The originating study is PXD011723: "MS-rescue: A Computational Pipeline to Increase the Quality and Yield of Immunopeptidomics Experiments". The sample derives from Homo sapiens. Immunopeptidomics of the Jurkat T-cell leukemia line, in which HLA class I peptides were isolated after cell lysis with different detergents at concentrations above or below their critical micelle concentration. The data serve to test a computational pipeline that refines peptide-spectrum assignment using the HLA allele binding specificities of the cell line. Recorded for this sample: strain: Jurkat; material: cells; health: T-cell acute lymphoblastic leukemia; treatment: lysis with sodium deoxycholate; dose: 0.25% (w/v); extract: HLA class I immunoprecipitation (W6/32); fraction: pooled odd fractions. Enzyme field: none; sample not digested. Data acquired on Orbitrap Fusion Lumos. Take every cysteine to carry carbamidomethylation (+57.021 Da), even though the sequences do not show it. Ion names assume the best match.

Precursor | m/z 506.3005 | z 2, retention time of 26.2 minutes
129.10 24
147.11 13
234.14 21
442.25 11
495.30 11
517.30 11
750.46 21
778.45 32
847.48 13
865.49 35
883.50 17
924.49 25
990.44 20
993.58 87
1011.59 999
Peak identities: 147.11 [y1 +K]; 234.14 [y2 +S]; 517.30 [y5 +PSV]; 495.30 [b4]; 778.45 [b7 +PSV]; 865.49 [b8 +S]; 129.10 [y1-18]; 847.48 [b8-18]; 750.46 [a7]; 1011.59 [precursor]
Call: [Gln->pyro-Glu]-QVKRPSVSK, fairly high
Theoretical neutral mass: 1010.5873 Da
Cleavages seen: 3 of 8
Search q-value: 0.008
Order not fixed by the main ion series: Q1-R4, P5-V7